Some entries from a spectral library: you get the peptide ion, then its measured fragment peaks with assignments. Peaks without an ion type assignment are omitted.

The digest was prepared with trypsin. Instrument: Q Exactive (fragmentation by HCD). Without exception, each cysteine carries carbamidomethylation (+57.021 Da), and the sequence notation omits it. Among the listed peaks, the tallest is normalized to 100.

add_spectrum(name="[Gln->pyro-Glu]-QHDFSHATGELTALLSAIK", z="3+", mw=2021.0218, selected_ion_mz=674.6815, ms2={
    110.071: (63, "immonium H"),
    120.081: (39, "immonium F"),
    129.102: (30, "y1-H2O"),
    130.086: (31, "y1-NH3"),
    147.113: (52, "y1"),
    173.091: (22, "internal AT"),
    221.103: (61, "a2"),
    249.098: (100, "b2"),
    260.196: (32, "y2"),
    331.232: (20, "y3"),
    364.124: (61, "b3"),
    368.145: (86, "b6 2+"),
    403.663: (35, "b7 2+"),
    418.264: (56, "y4"),
    445.181: (26, "b8-H2O 2+"),
    454.182: (27, "b8 2+"),
    473.692: (30, "b9-H2O 2+"),
    482.699: (51, "b9 2+"),
    511.192: (26, "b4"),
    531.350: (62, "y5"),
    538.213: (19, "b10-H2O 2+"),
    547.219: (96, "b10 2+"),
    580.214: (21, "b5-H2O"),
    598.224: (23, "b5"),
    603.758: (24, "b11 2+"),
    644.433: (66, "y6"),
    645.278: (96, "b12-H2O 2+"),
    680.802: (33, "b13-H2O 2+"),
    715.469: (77, "y7"),
    717.278: (22, "b6-H2O"),
    735.279: (33, "b6"),
    806.321: (33, "b7"),
    816.518: (93, "y8"),
    929.599: (23, "y9"),
    1093.429: (82, "b10"),
    1206.504: (19, "b11")
})
Assignment confidence: 0.99

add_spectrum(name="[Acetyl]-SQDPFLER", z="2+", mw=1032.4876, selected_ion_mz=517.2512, ms2={
    120.081: (9, "immonium F"),
    130.050: (9, "b1"),
    175.118: (23, "y1"),
    216.097: (4, "internal QD-CO"),
    217.133: (9, "internal PF-CO"),
    240.097: (19, "b2-H2O"),
    244.092: (14, "internal QD"),
    245.128: (7, "internal PF"),
    304.161: (8, "y2"),
    331.188: (11, "y5 2+"),
    355.124: (3, "b3-H2O"),
    358.211: (3, "internal PFL"),
    417.245: (11, "y3"),
    443.725: (4, "y7-H2O 2+"),
    564.312: (14, "y4"),
    644.345: (5, "y5-NH3"),
    661.365: (100, "y5"),
    776.393: (9, "y6"),
    887.421: (4, "y7-NH3")
})
Assignment confidence: 0.99

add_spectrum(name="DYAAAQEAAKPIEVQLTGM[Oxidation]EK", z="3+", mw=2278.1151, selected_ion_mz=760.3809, ms2={
    129.102: (48, "y1-H2O"),
    136.075: (23, "immonium Y"),
    143.082: (6, "internal AA"),
    200.104: (15, "internal AQ"),
    200.139: (10, "internal AK"),
    251.102: (100, "a2"),
    258.108: (9, "internal QE"),
    279.097: (66, "b2"),
    329.145: (14, "internal AQE"),
    350.134: (54, "b3"),
    400.180: (11, "internal AAQE"),
    421.171: (18, "b4"),
    480.215: (16, "y4"),
    492.207: (6, "b5"),
    517.260: (9, "y5-CH4SO"),
    581.261: (19, "y5"),
    630.343: (9, "y6-CH4SO"),
    694.346: (18, "y6"),
    805.379: (7, "y7-NH3"),
    822.406: (9, "y7"),
    921.463: (8, "y8"),
    929.980: (6, "y17 2+"),
    930.485: (11, "y17 2+ 13C"),
    933.496: (7, "y18-CH4SO 2+"),
    965.497: (12, "y18 2+"),
    1001.015: (8, "y19 2+"),
    1050.507: (8, "y9"),
    1196.651: (26, "y11-CH4SO"),
    1260.650: (38, "y11")
})
Assignment confidence: 0.99

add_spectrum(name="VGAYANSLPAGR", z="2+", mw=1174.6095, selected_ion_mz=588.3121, ms2={
    129.102: (21, "a2"),
    136.076: (89, "immonium Y"),
    157.097: (56, "b2"),
    169.098: (6, "internal PA"),
    175.118: (16, "y1"),
    183.112: (20, "internal SL-H2O"),
    201.122: (9, "internal SL"),
    207.113: (27, "internal AY-CO"),
    228.134: (52, "b3"),
    235.108: (18, "internal AY"),
    292.129: (20, "internal GAY"),
    349.151: (6, "internal YAN"),
    383.203: (18, "y4-NH3"),
    391.201: (21, "b4"),
    400.229: (97, "y4"),
    513.314: (21, "y5"),
    600.345: (44, "y6"),
    697.360: (11, "y7-NH3"),
    714.388: (86, "y7"),
    768.402: (9, "y8-NH3"),
    785.425: (100, "y8"),
    948.491: (30, "y9"),
    1019.522: (7, "y10"),
    1076.546: (20, "y11")
})
Assignment confidence: 0.99